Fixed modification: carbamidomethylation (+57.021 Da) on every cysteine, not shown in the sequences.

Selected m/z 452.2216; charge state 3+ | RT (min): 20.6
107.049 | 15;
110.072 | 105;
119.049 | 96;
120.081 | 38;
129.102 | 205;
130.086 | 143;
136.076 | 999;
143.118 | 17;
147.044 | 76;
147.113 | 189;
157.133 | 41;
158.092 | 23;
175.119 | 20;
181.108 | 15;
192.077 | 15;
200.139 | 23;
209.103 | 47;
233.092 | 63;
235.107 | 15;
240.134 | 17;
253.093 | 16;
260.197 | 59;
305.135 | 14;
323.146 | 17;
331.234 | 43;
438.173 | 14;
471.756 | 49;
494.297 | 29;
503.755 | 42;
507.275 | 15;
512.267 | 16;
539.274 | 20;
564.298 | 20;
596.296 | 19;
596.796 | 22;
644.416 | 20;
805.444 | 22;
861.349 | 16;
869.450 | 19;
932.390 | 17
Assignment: YNAHDM[+15.9949]LYAIK - almost certain
PTMs: oxidation on M6; Theoretical neutral mass: 1353.6387 Da; Matched intensity: 81%; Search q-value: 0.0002; Measured neutral mass: 1353.643 Da; Order taken from the database: D5-L7
Fragment ions: 136.076 [Y immonium], 129.102 [y1-H2O], 147.113 [y1], 130.086 [y1-NH3], 110.072 [H immonium], 260.197 [y2], 471.756 [y8-CH4SO^2+], 209.103 [internal AH], 331.234 [y3], 503.755 [y8^2+], 494.297 [y4], 805.444 [y7-CH4SO], 596.796 [y10^2+ isotope], 539.274 [y9^2+], 564.298 [y10-CH4SO^2+], 869.450 [y7], 596.296 [y10^2+], 323.146 [internal NAH], 253.093 [internal HD], 861.349 [b7], 235.107 [internal YA], 507.275 [y9-CH4SO^2+], 181.108 [internal AH-CO], 438.173 [internal NAHD]

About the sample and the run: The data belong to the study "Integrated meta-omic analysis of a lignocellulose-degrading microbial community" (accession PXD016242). Conditions of this sample: organism: SEM1b microbial consortium (Ruminiclostridium thermocellum, Coprothermobacter proteolyticus, Methanothermobacter thermautotrophicus and others); material: cells from culture; medium: spruce cellulose medium; time: 23 h. Digestion: trypsin. Spectra were acquired by HCD fragmentation; the instrument was Q Exactive.